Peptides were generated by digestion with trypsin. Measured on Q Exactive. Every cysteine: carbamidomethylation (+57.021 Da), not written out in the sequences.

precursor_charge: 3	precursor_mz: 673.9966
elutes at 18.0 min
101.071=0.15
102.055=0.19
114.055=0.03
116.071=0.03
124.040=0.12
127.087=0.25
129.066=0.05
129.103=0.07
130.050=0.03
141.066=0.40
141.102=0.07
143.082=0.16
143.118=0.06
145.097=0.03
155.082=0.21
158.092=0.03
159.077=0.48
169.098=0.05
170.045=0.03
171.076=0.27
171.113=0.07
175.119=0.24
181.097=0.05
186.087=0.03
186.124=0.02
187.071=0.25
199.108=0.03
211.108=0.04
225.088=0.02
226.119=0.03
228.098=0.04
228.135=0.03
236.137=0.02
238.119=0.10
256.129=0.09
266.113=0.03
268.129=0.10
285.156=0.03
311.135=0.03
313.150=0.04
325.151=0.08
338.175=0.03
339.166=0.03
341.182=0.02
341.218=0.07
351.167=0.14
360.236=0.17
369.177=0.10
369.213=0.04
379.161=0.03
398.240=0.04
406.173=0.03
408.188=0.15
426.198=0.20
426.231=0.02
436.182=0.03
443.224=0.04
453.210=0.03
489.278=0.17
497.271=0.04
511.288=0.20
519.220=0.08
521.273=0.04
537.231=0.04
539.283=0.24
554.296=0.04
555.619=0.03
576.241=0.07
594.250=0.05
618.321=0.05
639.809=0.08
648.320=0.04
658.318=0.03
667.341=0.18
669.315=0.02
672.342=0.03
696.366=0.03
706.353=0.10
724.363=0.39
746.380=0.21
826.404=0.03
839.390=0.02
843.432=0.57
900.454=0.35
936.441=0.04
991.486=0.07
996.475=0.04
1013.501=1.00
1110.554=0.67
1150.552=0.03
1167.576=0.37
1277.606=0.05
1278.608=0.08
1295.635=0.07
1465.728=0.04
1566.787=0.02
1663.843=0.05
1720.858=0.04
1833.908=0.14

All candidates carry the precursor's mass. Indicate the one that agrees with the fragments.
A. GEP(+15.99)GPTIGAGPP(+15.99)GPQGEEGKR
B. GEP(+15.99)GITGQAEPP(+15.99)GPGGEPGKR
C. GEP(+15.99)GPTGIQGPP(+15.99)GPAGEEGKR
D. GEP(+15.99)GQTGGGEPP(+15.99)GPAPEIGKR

The answer is C. b and y ion matches: 15 for A, 6 for B, 19 for C and 6 for D.

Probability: 0.85
Labelled peaks: Imm-Q (101.07) | Imm-E (102.06) | internal GP-CO (127.09) | internal AG (129.07) | internal PA-CO (141.10) | internal P(+15.99)G-CO (143.08) | internal GI-CO (143.12) | internal GP (155.08) | y1-NH3 (158.09) | a2 (159.08) | internal PA (169.10) | internal P(+15.99)G (171.08) | internal GI (171.11) | y1 (175.12) | internal PT-H2O (181.10) | internal QG (186.09) | internal GK (186.12) | b2 (187.07) | internal PT (199.11) | internal PP(+15.99) (211.11) | internal GPA (226.12) | y4-H2O 2+ (236.14) | internal GPT-H2O (238.12) | internal GPT (256.13) | internal P(+15.99)GP (268.13) | internal GPTG (313.15) | internal GPP(+15.99)G (325.15) | y6 2+ (338.18) | internal P(+15.99)GPA (339.17) | y3 (360.24) | internal P(+15.99)GPT (369.18) | internal PTGI (369.21) | internal P(+15.99)GPTG (426.20) | b5-H2O (436.18) | y4 (489.28) | internal PTGIQ (497.27) | b6-H2O (537.23) | internal P(+15.99)GPTGI (539.28) | internal PTGIQG (554.30) | b7-H2O (594.25) | y5 (618.32) | y13-NH3 2+ (639.81) | y13 2+ (648.32) | y6-NH3 (658.32) | y15-H2O 2+ (724.36) | y7 (746.38) | y8-NH3 (826.40) | y8 (843.43) | y9 (900.45) | y10-NH3 (996.48) | y10 (1013.50) | y11 (1110.55) | y12-NH3 (1150.55) | y12 (1167.58) | y13-NH3 (1278.61) | y13 (1295.64) | y15 (1465.73) | y16 (1566.79) | y17 (1663.84) | y18 (1720.86) | y19 (1833.91)